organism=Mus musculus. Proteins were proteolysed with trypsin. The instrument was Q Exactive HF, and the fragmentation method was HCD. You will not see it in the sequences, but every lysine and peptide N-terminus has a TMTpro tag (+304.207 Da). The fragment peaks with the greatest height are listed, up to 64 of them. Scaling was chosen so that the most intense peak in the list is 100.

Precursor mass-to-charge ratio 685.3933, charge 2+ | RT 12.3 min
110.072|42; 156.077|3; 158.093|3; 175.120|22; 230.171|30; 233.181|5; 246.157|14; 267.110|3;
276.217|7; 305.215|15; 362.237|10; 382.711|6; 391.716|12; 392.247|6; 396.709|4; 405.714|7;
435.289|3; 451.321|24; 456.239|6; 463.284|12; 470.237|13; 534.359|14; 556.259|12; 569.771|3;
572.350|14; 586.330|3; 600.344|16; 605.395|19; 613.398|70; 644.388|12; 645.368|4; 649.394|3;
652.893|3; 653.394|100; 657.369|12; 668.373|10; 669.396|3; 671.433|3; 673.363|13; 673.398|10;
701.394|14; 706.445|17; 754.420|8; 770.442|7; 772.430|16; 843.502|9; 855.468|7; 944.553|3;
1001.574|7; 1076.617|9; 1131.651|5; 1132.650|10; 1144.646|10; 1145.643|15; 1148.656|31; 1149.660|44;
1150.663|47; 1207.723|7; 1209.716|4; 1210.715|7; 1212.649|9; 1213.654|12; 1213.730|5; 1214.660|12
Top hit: GTHTAM[Oxidation]K - 99%
Mods: oxidation on M6; Elemental formula: C46[13C]14H102N12[15N]4O17S; Bonds covered: 6 of 6; Organism: Mus musculus; Stretches of unproven order: none
Labelled peaks: 451.321 [y1], 669.396 [y3], 770.442 [y4], 362.237 [b1], 463.284 [b2], 600.344 [b3], 701.394 [b4], 772.430 [b5], 534.359 [y2-CH4SO], 605.395 [y3-CH4SO], 706.445 [y4-CH4SO], 843.502 [y5-CH4SO], 944.553 [y6-CH4SO], 754.420 [b5-H2O], 855.468 [b6-CH4SO], 435.289 [a2], 572.350 [a3], 673.398 [a4], 653.394 [prec-CH4SO++], 110.072 [immonium H], 305.215 [cleaved tag]